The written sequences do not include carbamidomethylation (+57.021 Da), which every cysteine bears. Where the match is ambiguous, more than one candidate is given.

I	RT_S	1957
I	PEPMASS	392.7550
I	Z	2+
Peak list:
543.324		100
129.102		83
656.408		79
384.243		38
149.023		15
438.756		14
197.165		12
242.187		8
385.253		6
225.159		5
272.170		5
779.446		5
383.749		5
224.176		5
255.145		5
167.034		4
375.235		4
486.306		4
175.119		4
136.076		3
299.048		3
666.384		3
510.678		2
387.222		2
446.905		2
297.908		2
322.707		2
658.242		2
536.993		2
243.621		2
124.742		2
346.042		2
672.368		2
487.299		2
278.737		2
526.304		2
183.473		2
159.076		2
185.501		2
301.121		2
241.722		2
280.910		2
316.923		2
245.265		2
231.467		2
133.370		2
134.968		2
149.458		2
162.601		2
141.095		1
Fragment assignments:
m/z 175.119: y1 +R
m/z 272.170: y2 +P
m/z 385.253: y3 +I
m/z 486.306: y4 +T
m/z 543.324: y5 +G
m/z 656.408: y6 +L
m/z 242.187: b2 +KL
m/z 255.145: y2-NH3
m/z 526.304: y5-NH3
m/z 224.176: b2-H2O
m/z 225.159: b2-NH3
m/z 383.749: p-H2O 2+
m/z 384.243: p-NH3 2+
m/z 159.076: internal GT
Best hit: KLGTIPR
How sure: 0.99
Modified residues: none
Calculated monoisotopic mass: 783.4967 Da
Error: -1.6 ppm
Backbone bonds with an ion: 6 of 6
Measured neutral mass: 783.495 Da
Order not fixed by the main ion series: none

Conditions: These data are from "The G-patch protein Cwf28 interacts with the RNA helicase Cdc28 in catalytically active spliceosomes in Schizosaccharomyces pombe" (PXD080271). Species sampled: Schizosaccharomyces pombe. Conditions of this sample: strain: h- cwf28-TAP::KanMX4; genotype: Cwf28 C-terminally TAP-tagged; material: tandem affinity purification eluate from cells; treatment: bait: Cwf28-TAP; medium: YE + 5S, 32 °C; extract: tandem affinity purification, tryptic digest. Cleaved with trypsin. Fragmentation by HCD; spectra measured on LTQ Orbitrap Elite.